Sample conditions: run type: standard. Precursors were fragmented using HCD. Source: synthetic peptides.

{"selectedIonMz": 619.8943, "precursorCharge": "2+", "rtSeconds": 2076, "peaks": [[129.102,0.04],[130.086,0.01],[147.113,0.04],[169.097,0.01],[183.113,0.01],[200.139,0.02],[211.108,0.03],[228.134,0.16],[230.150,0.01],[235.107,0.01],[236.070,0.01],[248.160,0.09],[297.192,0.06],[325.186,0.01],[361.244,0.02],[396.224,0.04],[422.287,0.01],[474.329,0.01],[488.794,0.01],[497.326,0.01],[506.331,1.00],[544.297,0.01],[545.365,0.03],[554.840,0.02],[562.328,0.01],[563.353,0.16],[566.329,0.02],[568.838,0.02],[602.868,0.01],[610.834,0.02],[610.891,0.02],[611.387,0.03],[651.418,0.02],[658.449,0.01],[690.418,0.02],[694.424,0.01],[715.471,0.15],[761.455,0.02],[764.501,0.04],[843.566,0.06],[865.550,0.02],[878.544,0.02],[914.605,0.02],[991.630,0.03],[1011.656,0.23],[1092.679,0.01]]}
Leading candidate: INPAKGIALITK, 99%
Modified residues: none | Precursor error: -1.4 ppm | Share of listed intensity explained: 90% | Observed mass: 1237.774 Da | Stretches of unproven order: none
Fragment ions:
- 147.113: y1
- 248.160: y2
- 361.244: y3
- 474.329: y4
- 545.365: y5
- 658.449: y6
- 715.471: y7
- 843.566: y8
- 422.287: y8(2+)
- 914.605: y9
- 1011.656: y10
- 506.331: y10(2+)
- 563.353: y11(2+)
- 228.134: b2
- 325.186: b3
- 396.224: b4
- 694.424: b7
- 878.544: b9
- 991.630: b10
- 1092.679: b11
- 129.102: y1-H2O
- 130.086: y1-NH3
- 230.150: y2-H2O
- 497.326: y10-H2O(2+)
- 554.840: y11-NH3(2+)
- 211.108: b2-NH3
- 200.139: a2
- 297.192: a3
- 610.891: p-H2O(2+)
- 611.387: p-NH3(2+)
- 169.097: internal-PA